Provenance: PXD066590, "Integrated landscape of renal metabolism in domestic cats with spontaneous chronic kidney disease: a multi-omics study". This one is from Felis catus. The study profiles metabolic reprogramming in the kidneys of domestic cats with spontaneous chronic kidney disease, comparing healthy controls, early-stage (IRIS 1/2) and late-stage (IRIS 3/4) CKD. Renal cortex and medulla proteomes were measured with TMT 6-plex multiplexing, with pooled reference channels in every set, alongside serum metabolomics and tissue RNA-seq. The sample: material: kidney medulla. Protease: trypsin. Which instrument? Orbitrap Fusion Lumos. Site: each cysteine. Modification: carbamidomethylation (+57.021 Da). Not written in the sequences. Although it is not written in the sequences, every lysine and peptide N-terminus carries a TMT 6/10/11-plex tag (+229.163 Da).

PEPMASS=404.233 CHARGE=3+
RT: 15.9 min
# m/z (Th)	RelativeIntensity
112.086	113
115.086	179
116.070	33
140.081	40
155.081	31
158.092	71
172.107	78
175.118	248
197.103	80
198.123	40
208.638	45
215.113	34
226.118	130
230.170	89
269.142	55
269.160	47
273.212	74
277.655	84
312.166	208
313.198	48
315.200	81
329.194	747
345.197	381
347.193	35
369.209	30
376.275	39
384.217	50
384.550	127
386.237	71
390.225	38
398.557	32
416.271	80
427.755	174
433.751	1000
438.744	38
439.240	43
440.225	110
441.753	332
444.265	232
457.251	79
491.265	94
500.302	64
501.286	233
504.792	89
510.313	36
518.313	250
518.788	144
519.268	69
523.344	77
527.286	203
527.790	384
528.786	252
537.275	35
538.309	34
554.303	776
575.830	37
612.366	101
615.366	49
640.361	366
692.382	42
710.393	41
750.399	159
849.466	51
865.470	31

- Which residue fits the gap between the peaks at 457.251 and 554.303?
  The peaks are 97.052 apart, matching proline (P) with residue mass 97.053.

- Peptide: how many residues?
  Peptide length = 9 residues.

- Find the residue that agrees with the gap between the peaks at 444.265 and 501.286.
  The separation is 57.021, consistent with glycine (G) at residue mass 57.021.

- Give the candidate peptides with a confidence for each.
  DVGRPQPGR [99%]

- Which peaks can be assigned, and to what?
  112.086 = R-NH3 immonium; 155.081 = int. PG; 158.092 = y1-NH3; 175.118 = y1; 198.123 = int. PQ-CO; 215.113 = y2-NH3; 226.118 = int. PQ; 230.170 = tag ion; 269.142 = y5-NH3²⁺; 277.655 = y5²⁺; 312.166 = y3-NH3; 313.198 = int. VGR; 329.194 = y3; 345.197 = b1; 347.193 = y6-NH3²⁺; 369.209 = b5-NH3²⁺; 384.217 = y7²⁺; 398.557 = precursor-NH3³⁺; 416.271 = a2; 433.751 = y8²⁺; 439.240 = y4-H2O; 440.225 = y4-NH3; 441.753 = b6²⁺; 444.265 = b2; 457.251 = y4; 501.286 = b3; 518.788 = b8²⁺; 537.275 = y5-NH3; 554.303 = y5; 640.361 = b4-NH3; 750.399 = y7-NH3; 849.466 = y8-NH3; 865.470 = b6-NH3

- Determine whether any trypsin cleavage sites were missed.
  None present.